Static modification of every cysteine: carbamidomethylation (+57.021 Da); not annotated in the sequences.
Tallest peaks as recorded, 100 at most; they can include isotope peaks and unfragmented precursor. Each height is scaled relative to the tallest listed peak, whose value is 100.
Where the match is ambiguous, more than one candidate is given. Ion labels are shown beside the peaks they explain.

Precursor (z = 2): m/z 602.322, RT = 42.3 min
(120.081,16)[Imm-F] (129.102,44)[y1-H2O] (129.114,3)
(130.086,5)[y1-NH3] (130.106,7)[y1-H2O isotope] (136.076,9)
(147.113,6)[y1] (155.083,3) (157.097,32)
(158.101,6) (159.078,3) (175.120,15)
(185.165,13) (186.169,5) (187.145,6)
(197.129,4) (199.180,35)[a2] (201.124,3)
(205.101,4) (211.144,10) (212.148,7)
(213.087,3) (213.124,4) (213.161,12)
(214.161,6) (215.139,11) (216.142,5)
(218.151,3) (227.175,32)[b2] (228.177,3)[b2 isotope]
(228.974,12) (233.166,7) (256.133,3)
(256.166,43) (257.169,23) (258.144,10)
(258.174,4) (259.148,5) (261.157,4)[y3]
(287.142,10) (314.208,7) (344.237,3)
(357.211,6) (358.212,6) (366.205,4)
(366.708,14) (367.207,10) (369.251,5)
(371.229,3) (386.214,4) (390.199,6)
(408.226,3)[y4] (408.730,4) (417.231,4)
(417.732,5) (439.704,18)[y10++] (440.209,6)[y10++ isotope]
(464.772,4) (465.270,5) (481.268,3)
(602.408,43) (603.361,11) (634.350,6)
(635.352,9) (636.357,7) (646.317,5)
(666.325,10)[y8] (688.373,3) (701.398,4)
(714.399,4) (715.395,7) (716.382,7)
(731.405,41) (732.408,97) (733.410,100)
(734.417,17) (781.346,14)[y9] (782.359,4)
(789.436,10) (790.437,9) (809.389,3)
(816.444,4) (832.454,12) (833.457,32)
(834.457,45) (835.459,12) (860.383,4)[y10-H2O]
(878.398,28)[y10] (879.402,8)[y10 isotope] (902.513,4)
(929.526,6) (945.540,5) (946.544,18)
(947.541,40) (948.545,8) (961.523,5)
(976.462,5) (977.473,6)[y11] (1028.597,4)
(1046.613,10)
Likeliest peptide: IIVPDSGGGFGGK
How sure: 99%
PTMs: none
Molecular formula: C54H86N14O17
Calculated mass: 1202.6295 Da
Explained intensity: 20%
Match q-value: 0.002

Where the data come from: Sample conditions: organism: Metallosphaera javensis; material: whole cells; treatment: none (host monoculture). Protease used: trypsin. Acquisition details: instrument Orbitrap Exploris 480, fragmentation HCD.